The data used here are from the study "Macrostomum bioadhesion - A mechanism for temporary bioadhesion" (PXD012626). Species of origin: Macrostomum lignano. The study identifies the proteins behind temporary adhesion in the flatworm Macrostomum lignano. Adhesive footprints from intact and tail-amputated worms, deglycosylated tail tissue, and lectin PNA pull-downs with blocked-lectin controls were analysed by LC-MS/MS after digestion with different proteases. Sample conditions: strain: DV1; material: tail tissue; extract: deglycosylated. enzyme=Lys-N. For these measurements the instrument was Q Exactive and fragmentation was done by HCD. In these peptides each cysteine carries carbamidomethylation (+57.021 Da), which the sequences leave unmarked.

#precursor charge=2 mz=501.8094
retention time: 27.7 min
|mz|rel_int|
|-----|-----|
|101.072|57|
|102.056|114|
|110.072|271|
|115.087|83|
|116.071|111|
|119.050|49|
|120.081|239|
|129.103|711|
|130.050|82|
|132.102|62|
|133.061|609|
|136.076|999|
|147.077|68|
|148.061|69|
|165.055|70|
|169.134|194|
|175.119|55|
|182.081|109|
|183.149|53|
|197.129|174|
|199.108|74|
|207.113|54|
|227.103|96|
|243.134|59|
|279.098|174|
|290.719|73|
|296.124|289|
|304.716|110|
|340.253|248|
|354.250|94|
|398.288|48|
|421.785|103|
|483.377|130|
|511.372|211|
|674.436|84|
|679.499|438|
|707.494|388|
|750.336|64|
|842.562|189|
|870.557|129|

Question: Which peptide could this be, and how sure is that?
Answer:
1) KRLIPVYN (confidence 99%)

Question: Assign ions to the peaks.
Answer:
133.06,y1
136.08,Imm-Y
169.13,int PV-28
197.13,int PV
279.10,y2-17
296.12,y2
304.72,b5^2
354.25,b6^2
398.29,b3
483.38,a4
511.37,b4
679.50,a6
707.49,b6
842.56,a7
870.56,b7

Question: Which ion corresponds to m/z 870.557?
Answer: m/z: 870.557 | Ion: b7 | Description: the first 7 residues (KRLIPVY), charge 1+